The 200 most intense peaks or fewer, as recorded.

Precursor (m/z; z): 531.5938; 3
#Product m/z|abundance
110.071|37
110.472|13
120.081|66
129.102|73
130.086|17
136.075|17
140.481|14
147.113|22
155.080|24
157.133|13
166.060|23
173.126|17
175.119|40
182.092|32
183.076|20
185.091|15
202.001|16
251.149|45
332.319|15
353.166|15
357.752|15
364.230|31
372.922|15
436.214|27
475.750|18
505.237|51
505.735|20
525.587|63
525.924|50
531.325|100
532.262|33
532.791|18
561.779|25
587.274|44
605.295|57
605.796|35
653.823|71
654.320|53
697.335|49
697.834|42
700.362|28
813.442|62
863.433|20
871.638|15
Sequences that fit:
* QASPSIFEEGERSR - fairly high, 90%
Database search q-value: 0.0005
Species: Bacillus atrophaeus
Measured neutral mass: 1591.760 Da
Fragment ions: 175.119 = y(1); 505.237 = y(8)²⁺; 561.779 = y(9)²⁺; 605.295 = y(10)²⁺; 653.823 = y(11)²⁺; 436.214 = y(11)³⁺; 697.335 = y(12)²⁺; 182.092 = b(2)-H2O; 183.076 = b(2)-NH3; 525.587 = parent-H2O³⁺; 185.091 = internal-SP; 120.081 = immonium F; 505.735 = y(8)²⁺+i; 525.924 = parent-H2O³⁺+i; 605.796 = y(10)²⁺+i; 654.320 = y(11)²⁺+i; 697.834 = y(12)²⁺+i

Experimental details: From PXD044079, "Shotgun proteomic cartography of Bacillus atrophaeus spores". Taxon: Bacillus atrophaeus ATCC 9372. Sample details: strain: ATCC 9372; material: spores; extract: SDS-PAGE single band, trypsin digest. Protease for the digest: trypsin. Instrument | Q Exactive HF.